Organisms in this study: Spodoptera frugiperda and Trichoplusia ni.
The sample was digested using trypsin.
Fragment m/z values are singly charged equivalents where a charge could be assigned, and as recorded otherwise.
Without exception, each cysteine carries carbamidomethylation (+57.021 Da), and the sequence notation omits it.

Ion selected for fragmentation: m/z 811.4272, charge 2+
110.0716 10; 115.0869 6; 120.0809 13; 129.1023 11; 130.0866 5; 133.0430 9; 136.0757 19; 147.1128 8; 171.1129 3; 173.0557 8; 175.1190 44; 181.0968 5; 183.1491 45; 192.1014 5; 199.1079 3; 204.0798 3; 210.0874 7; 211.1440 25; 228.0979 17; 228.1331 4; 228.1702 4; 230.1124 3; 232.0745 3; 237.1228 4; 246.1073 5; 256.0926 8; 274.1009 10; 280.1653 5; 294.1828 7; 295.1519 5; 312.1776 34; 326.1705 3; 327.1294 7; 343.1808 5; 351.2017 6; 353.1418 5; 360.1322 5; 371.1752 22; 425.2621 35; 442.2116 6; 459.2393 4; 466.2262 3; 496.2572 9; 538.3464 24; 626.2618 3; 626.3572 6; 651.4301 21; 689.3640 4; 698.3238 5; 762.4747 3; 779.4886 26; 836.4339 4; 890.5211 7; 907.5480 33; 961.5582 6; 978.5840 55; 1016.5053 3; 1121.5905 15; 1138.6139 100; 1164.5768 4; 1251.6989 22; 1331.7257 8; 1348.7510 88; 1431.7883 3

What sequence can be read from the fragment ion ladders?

The precursor has m/z 811.4272 and charge 2+, which gives a neutral mass of 1620.840 Da.

y ladder from the C-terminus, baseline water + proton = 19.018:
y1 175.1190: +156.1012 = R
y2 312.1776: +137.0586 = H
y3 425.2621: +113.0845 = L/I
y4 538.3464: +113.0843 = L/I
y5 651.4301: +113.0837 = L/I
y6 779.4886: +128.0585 = Q
y7 907.5480: +128.0594 = Q
y8 978.5840: +71.0360 = A
y9 1138.6139: +160.0299 = C(+57.02)
y10 1251.6989: +113.0850 = L/I
y11 1348.7510: +97.0521 = P
Delta (MH+ - last y): 273.10 = maybe C(+57.02) + L/I, or S + W; order not shown

b ions, from the N-terminus, starting at a proton (1.007):
b2 173.0557: +172.0484 = maybe D + G; order not shown
b3 274.1009: +101.0452 = T

So far the sequence reads [172.0484 Da]TPLCAQQLLLHR, with masses in place of the unread parts. Mass does not tell L from I, so L stands for either.

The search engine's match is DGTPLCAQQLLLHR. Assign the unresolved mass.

- DG: calculated 172.048, observed 172.0484
Peptide mass: 1620.841 Da (calculated).

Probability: 0.99
Annotation:
immonium H	110.0716
immonium C(cam)	133.0430
internal TP-CO	171.1129
b2	173.0557
y1	175.1190
internal TP-H2O	181.0968
internal PL-CO	183.1491
internal TP	199.1079
internal CA-CO	204.0798
internal PL	211.1440
internal CA	232.0745
a3	246.1073
b3-H2O	256.0926
b3	274.1009
y2-NH3	295.1519
y2	312.1776
b4-H2O	353.1418
internal CAQ	360.1322
internal PLC	371.1752
y3	425.2621
internal PLCA	442.2116
b5-H2O	466.2262
y4	538.3464
b6-H2O	626.2618
y10++	626.3572
y5	651.4301
y6	779.4886
y7-NH3	890.5211
y7	907.5480
y8-NH3	961.5582
y8	978.5840
y9-NH3	1121.5905
y9	1138.6139
y10	1251.6989
y11-NH3	1331.7257
y11	1348.7510
y12-H2O	1431.7883